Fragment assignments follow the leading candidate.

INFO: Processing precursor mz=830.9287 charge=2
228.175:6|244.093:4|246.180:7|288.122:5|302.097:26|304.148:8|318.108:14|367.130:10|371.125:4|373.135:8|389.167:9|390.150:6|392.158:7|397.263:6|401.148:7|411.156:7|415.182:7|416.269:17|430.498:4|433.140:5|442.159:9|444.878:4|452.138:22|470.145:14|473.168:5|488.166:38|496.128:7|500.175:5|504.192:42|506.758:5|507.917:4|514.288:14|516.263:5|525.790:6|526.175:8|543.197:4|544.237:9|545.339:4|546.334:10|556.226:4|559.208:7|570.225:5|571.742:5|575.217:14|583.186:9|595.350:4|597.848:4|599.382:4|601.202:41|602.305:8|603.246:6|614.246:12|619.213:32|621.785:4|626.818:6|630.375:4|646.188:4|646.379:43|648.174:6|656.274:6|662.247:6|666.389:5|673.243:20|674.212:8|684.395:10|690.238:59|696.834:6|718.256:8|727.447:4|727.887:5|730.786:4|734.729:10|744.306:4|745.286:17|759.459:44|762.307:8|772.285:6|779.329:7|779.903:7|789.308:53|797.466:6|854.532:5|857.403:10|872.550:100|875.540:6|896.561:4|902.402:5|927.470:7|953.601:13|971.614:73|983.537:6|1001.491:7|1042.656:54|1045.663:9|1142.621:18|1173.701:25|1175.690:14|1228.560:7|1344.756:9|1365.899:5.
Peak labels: 872.550 y8, 971.614 y9, 690.238 b7, 1042.656 y10, 789.308 b8, 759.459 y7, 646.379 y6, 601.202 b6-H2O, 488.166 b5, 619.213 b6, 302.097 b3, 1173.701 y11, 470.145 b5-H2O, 953.601 y9-H2O, 373.135 b4, 246.180 y2, 662.247 a7, 902.402 b9, 288.122 int TEG, 854.532 y8-H2O, 545.339 y5
Putative IDs:
#1 DGEADMAVILTEGIVK, probability 0.99
Elemental formula: C71H121N17O26S
Error: +2.4 ppm
Explained intensity: 51%
Bonds covered: 10 of 15
Protein: ABC-type nitrate/sulfonate/bicarbonate transport system, substrate-binding protein (SAMN05444388_110151, A0A1M6TME9)
Protein positions: 51-66
Taxon: Flavobacterium johnsoniae
Precursor neutral mass: 1659.843 Da
Residues whose order the peaks leave open: D1-E3, E12-I14, V15-K16

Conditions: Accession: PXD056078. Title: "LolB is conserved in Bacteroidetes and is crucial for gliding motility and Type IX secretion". The sample originates from Flavobacterium johnsoniae. Proteolysis was carried out with trypsin. Mass spectrometer: timsTOF Pro.